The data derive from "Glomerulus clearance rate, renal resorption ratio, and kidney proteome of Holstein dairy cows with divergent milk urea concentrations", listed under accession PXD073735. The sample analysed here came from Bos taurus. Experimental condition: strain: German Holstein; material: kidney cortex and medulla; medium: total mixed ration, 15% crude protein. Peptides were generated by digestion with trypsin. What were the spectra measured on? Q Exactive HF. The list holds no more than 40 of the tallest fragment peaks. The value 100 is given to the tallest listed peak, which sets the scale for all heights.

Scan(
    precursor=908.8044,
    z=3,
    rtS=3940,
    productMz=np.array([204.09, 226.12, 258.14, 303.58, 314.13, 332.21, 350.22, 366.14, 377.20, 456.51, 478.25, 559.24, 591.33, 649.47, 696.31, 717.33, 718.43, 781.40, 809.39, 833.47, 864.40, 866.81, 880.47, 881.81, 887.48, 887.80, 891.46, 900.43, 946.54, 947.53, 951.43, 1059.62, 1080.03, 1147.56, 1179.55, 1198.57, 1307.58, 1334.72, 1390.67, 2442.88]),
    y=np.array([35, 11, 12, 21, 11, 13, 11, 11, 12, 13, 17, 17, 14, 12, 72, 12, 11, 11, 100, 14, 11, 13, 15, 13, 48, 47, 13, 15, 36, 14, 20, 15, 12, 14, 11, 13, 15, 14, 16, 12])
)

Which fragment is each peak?
y3 at 377.20 | y4 at 478.25 | y5 at 591.33 | y7 at 833.47 | y8 at 946.54 | y9 at 1059.62 | y11 at 1334.72 | y15++ at 887.48 | b6 at 717.33 | b7 at 864.40 | b8 at 951.43 | b10 at 1147.56 | b12 at 1390.67 | y2-H2O at 258.14

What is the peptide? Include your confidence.
VIGM(+15.99)HYFSPVDKM(+15.99)QLLEIITTEK [99%]

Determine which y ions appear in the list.
y3, y4, y5, y7, y8, y9, y11 and y15.

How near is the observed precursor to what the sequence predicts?
We calculate m/z 908.8044, so the error is 0.0 ppm.

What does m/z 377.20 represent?
m/z 377.20 is identified as y3, representing the last 3 residues (TEK), charge 1+.

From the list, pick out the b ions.
b6, b7, b8, b10 and b12.